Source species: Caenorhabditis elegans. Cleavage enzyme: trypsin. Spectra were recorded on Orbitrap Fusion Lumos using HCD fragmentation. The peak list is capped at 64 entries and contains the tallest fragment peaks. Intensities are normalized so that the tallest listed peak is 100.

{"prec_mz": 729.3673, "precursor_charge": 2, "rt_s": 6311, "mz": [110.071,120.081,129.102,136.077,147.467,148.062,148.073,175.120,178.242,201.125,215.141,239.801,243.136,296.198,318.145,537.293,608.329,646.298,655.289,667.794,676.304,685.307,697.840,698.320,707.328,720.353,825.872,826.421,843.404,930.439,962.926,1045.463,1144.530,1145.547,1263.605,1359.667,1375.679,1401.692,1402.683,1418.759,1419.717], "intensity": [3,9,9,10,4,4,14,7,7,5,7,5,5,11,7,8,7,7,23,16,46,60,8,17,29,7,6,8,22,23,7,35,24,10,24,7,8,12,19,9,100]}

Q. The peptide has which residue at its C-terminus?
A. Arginine [R].

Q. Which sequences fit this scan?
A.
#1 VTIVDSPSFSYSR - 0.99

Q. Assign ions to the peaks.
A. 175.120 [y1], 843.404 [y7], 930.439 [y8], 1045.463 [y9], 1144.530 [y10], 201.125 [b2], 296.198 [b3-H2O], 120.081 [immonium F], 136.077 [immonium Y]

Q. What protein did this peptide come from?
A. Titin homolog (ttn-1, G4SLH0), residues 18266 to 18278.